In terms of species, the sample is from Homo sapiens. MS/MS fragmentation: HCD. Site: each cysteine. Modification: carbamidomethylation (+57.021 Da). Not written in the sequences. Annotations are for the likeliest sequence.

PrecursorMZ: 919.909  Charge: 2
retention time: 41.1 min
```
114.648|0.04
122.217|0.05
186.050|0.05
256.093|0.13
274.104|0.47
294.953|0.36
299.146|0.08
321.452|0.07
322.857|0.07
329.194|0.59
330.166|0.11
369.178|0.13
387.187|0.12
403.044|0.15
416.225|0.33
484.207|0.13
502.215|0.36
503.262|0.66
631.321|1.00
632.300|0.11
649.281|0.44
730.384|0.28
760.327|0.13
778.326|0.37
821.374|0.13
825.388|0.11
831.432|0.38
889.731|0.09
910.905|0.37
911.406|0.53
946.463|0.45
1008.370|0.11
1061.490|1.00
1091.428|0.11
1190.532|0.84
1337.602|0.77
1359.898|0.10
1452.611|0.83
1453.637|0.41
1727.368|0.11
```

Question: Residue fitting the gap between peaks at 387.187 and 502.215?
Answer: A difference of 115.028 is observed; it matches aspartate (D), residue mass 115.027.

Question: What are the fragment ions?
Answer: y3 +GPR 329.19, y4 +S 416.23, y5 +S 503.26, y6 +Q 631.32, y7 +V 730.38, y8 +T 831.43, y9 +D 946.46, y10 +D 1061.49, y11 +E 1190.53, y12 +F 1337.60, y13 +D 1452.61, b3 +GDT 274.10, b4 +L 387.19, b5 +D 502.22, b6 +F 649.28, b7 +E 778.33, b9 +DD 1008.37, b3-H2O 256.09, b4-H2O 369.18, b5-H2O 484.21, b7-H2O 760.33, b10-H2O 1091.43, p-H2O 2+ 910.91, p-NH3 2+ 911.41, int. DTL 330.17

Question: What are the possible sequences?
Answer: GDTLDFEDDTVQSSGPR
Confidence: 99%
Alternative assignments: none

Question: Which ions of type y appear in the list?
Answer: y3, y4, y5, y6, y7, y8, y9, y10, y11, y12 and y13.